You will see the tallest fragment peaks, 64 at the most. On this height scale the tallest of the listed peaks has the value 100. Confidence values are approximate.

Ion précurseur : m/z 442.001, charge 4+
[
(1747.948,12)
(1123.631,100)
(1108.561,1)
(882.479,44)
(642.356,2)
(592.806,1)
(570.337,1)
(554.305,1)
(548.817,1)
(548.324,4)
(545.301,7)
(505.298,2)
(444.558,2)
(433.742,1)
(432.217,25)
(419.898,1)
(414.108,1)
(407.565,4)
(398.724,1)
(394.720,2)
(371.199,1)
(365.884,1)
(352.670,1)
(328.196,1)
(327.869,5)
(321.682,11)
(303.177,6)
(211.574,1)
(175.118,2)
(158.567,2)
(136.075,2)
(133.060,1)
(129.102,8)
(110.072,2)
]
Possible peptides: {"RLKGDSRPVNPLEQR": "confident"}
PTMs: none
Formula: C74H129N27O23
Matched intensity: 62%
Bond coverage: 7 of 14
From protein: Bifunctional protein HldE (hldE, Q7AAQ7)
Organism: Escherichia coli
Order not fixed by the main ion series: R1-D5, S6-V9
Peak assignments: 175.12 [y1]; 303.18 [y2]; 321.68 [y5²⁺]; 398.72 [b7-NH3²⁺]; 407.57 [b11³⁺]; 432.22 [y3]; 505.30 [b9²⁺]; 545.30 [y4]; 570.34 [b5]; 642.36 [y5]; 1123.63 [b10]

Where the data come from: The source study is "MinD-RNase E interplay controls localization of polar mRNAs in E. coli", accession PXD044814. Sample from Escherichia coli. Sample details: strain: chi1488 (minicell-producing); material: minicells (cell poles); extract: anti-GFP pull-down of MS2-GFP-bound RNA, on-bead tryptic digest. Digestion: trypsin. MS instrument: Q Exactive Plus. Fragment m/z values are singly charged equivalents where a charge could be assigned, and as recorded otherwise.